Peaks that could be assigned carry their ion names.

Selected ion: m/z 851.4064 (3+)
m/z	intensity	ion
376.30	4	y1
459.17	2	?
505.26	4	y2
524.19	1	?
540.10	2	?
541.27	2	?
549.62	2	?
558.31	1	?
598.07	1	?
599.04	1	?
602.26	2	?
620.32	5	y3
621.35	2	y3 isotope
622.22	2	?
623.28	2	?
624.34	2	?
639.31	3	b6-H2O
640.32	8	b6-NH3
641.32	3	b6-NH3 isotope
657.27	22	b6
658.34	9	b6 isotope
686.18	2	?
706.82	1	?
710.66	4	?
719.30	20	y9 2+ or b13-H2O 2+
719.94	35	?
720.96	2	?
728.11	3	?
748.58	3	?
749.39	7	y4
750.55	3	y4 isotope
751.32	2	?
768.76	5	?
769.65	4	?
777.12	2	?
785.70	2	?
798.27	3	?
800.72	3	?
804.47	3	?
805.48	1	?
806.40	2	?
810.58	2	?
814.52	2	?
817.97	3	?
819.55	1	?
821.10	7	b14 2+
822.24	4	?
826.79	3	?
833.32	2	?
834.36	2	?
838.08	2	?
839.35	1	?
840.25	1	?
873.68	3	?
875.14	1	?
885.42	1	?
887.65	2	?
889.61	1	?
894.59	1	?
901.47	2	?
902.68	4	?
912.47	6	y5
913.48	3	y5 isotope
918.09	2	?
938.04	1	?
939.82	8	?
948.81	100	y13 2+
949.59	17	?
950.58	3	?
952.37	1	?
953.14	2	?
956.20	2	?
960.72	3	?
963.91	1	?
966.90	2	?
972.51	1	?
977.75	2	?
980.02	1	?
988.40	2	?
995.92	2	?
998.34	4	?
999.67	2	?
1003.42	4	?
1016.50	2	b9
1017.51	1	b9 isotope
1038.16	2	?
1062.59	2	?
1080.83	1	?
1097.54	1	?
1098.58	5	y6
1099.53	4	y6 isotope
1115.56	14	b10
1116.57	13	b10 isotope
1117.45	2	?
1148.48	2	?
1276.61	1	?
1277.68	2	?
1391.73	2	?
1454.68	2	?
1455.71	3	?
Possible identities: {"EGNQEVPFDVPELWYEDEK(tmt)": "99%"}
Chemical formula: C113[13C]4H167N24[15N]O39 | Calculated mass: 2551.1958 Da | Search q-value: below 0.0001 | Organism: Homo sapiens | Order not fixed by the main ion series: E1-V6, P7-D9, P11-L13

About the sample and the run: Sample origin: Homo sapiens. Sample details: strain: SH-SY5Y; material: cell lysate; extract: streptavidin enrichment of probe-labelled proteins. Proteins were proteolysed with trypsin. The instrument was Orbitrap Fusion Lumos, and the fragmentation method was CID. Fragment tolerance: 0.5 m/z.